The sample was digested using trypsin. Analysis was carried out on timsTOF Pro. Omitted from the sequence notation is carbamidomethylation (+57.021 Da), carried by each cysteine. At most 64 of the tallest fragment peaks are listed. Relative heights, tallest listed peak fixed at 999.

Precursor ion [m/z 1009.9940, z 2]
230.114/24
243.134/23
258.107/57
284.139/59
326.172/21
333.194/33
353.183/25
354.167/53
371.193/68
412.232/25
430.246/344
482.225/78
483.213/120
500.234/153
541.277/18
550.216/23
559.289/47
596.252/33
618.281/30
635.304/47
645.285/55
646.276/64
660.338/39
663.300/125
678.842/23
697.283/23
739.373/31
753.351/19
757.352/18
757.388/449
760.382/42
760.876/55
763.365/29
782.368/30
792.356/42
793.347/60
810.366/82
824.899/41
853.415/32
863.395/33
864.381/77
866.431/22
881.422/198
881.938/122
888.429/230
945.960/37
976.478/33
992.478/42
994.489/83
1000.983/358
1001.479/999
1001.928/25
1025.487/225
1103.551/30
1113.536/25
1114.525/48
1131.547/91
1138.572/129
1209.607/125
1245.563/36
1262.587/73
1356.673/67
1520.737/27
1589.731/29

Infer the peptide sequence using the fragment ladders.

The precursor ion (m/z 1009.9940, charge 2+) has a neutral mass of 2017.973 Da.

The y ladder begins at 19.018 (water plus a proton) and is read from the C-terminus:
y2 333.194: +314.176 = a gap that fits K + W (order open)
y3 430.246: +97.052 = P
y4 559.289: +129.043 = E
y5 660.338: +101.049 = T
y6 757.388: +97.050 = P
y7 888.429: +131.041 = M
y8 1025.487: +137.058 = H
y9 1138.572: +113.085 = L/I
y10 1209.607: +71.035 = A
y11 1356.673: +147.066 = F
How far from the last y ion to MH+? 662.31 = a gap that this step does not resolve

The b-ion series, read from the N-terminus, with a start of 1.007 (one proton):
b2 258.107: +257.100 = a gap that fits A + W, or C(+57.02) + P, or E + Q (order open)
b3 371.193: +113.086 = L/I
b4 500.234: +129.041 = E
b5 663.300: +163.066 = Y
b6 810.366: +147.066 = F
b8 994.489: +184.123 = a gap that fits A + L/I (order open)
b9 1131.547: +137.058 = H
b10 1262.587: +131.040 = M
b? 1589.731: +327.144 = a gap that this step does not resolve
Beyond the last b ion, up to the whole peptide (MH+, less water): 411.24 = a gap that this step does not resolve

Combined: [257.100]LEYFALHMPTEP[314.176]. These steps give only the mass of each gap. L stands for leucine or isoleucine, which have the same mass.

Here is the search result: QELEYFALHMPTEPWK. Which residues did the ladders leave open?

Gap 257.100 -> QE (257.101)
Gap 314.176 -> WK (314.174)
Whole peptide: calculated 2017.961 Da, measured 2017.973.

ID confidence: almost certain
Fragment annotation:
a2: 230.114
int(EL): 243.134
b2: 258.107
int(PW): 284.139
y2: 333.194
b3-H2O: 353.183
b3-NH3: 354.167
b3: 371.193
y3-H2O: 412.232
y3: 430.246
b4-H2O: 482.225
b4-NH3: 483.213
b4: 500.234
y4-H2O: 541.277
y4: 559.289
a5: 635.304
b5-H2O: 645.285
b5-NH3: 646.276
y5: 660.338
b5: 663.300
y11++: 678.842
y6-H2O: 739.373
y6: 757.388
y12++: 760.382
a6: 782.368
b6-H2O: 792.356
b6-NH3: 793.347
b6: 810.366
y13++: 824.899
b7-H2O: 863.395
b7-NH3: 864.381
y7: 888.429
y15++: 945.960
b8-H2O: 976.478
b8: 994.489
p-H2O++: 1000.983
p-NH3++: 1001.479
y8: 1025.487
a9: 1103.551
b9-H2O: 1113.536
b9-NH3: 1114.525
b9: 1131.547
y9: 1138.572
y10: 1209.607
b10-NH3: 1245.563
b10: 1262.587
y11: 1356.673
b13: 1589.731